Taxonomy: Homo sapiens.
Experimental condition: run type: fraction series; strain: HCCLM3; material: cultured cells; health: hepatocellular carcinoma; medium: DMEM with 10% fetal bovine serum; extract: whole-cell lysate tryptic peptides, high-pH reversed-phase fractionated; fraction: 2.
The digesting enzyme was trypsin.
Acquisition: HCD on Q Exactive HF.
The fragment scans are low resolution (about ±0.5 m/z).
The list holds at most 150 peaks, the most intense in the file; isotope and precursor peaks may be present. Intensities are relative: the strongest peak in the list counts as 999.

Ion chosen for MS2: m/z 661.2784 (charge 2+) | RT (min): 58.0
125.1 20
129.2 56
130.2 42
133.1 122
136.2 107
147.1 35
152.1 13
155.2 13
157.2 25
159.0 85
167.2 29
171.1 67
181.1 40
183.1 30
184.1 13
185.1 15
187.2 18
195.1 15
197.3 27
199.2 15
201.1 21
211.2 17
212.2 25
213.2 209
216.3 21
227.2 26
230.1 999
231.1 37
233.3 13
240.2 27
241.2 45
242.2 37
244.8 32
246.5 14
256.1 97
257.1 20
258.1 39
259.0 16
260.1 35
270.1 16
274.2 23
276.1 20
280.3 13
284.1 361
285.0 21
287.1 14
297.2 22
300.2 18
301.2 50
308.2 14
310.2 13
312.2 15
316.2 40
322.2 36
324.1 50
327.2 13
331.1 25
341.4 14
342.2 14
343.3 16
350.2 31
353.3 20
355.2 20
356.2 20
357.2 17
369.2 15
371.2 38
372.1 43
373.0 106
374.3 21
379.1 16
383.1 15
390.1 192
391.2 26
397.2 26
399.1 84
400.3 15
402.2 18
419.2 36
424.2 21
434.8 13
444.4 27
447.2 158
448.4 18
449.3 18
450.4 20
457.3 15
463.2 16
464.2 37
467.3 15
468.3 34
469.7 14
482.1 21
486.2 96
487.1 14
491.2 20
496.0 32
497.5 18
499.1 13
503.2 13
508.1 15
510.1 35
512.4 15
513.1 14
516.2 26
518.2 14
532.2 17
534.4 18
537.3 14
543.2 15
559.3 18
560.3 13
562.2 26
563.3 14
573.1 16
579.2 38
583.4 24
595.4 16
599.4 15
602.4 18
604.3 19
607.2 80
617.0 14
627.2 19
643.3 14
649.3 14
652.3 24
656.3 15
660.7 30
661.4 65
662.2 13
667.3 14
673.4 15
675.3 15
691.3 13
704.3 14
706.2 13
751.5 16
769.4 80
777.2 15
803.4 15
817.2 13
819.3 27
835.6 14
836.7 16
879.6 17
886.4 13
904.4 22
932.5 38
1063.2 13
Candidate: LGAEDPWYC(+57.02)PN
Probability: 0.99
Modifications: carbamidomethylation on C9
Chemical formula: C59H80N14O19S
Calculated monoisotopic mass: 1320.5445 Da
Precursor mass error: -1.7 ppm
Share of listed intensity explained: 41%
Neutral mass: 1320.542 Da
Annotated peaks:
| m/z | ion |
|---|---|
| 133.1 | y_1 |
| 136.2 | imm Y |
| 159.0 | imm W |
| 171.1 | b_2 |
| 212.2 | y_2-H2O |
| 213.2 | y_2-NH3 |
| 230.1 | y_2 |
| 353.3 | b_4-H2O |
| 371.2 | b_4 |
| 372.1 | y_3-H2O |
| 373.0 | y_3-NH3 |
| 390.1 | y_3 |
| 391.2 | y_3 13C |
| 468.3 | b_5-H2O |
| 486.2 | b_5 |
| 487.1 | b_5 13C |
| 583.4 | b_6 |
| 769.4 | b_7 |
| 819.3 | y_6-NH3 |
| 904.4 | a_8 |
| 932.5 | b_8 |